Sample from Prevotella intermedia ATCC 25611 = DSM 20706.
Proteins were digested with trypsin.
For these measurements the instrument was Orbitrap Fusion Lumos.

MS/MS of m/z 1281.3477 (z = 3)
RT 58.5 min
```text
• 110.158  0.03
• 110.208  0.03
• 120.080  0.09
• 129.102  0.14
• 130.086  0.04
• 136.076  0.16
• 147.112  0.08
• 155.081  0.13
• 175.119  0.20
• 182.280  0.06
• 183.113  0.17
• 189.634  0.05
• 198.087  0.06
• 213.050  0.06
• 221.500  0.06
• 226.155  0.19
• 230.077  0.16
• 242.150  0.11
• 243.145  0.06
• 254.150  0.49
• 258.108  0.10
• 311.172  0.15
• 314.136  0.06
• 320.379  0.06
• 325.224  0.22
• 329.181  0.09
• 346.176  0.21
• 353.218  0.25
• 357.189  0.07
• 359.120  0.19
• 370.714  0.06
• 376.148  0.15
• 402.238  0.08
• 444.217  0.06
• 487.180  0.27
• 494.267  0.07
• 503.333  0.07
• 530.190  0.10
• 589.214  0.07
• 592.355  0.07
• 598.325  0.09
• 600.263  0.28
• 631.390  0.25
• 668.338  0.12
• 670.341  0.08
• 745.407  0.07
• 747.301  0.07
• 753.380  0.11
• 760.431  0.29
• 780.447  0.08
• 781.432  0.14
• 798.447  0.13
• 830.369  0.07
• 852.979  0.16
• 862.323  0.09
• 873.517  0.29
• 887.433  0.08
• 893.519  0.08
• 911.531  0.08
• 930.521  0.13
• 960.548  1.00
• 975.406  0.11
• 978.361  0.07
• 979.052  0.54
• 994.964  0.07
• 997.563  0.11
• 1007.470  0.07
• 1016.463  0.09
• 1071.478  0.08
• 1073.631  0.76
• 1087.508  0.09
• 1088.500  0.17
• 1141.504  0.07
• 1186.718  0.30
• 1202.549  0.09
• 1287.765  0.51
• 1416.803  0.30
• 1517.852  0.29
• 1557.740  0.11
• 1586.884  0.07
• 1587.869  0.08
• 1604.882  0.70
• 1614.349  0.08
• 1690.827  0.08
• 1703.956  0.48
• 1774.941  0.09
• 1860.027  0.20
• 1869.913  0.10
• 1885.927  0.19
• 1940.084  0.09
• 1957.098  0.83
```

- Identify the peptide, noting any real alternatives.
  #1 DNEQLM[Oxidation]DLLNNKIQSIPGVVSTETLISLEQSIKR (0.99)

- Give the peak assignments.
  y1 at 175.12, y4 at 503.33, y5 at 631.39, y6 at 760.43, y7 at 873.52, y8 at 960.55, y9 at 1073.63, y10 at 1186.72, y11 at 1287.77, y12 at 1416.80, y13 at 1517.85, y14 at 1604.88, y15 at 1703.96, y17 at 1860.03, y17++ at 930.52, y18 at 1957.10, y18++ at 979.05, b2 at 230.08, b3 at 359.12, b4 at 487.18, b5 at 600.26, b6 at 747.30, b7 at 862.32, b8 at 975.41, b9 at 1088.50, b10 at 1202.55, b16 at 1885.93, y14-H2O at 1586.88, y14-NH3 at 1587.87, y18-NH3 at 1940.08, b2-NH3 at 213.05, b9-NH3 at 1071.48, internal-PG at 155.08, internal-QL at 242.15, internal-NK at 243.15, internal-PGV at 254.15, internal-EQ at 258.11, internal-IQS-H2O at 311.17, internal-IQS at 329.18, internal-PGVV at 353.22, internal-NNK at 357.19

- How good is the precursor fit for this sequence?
  The error is +1.8 ppm, given a calculated m/z of 1281.3454.

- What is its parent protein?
  Transcriptional regulator (CLI71_04040, A0A2A6EH43), residues 113 to 146.

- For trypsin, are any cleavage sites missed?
  2: after K12 and K33.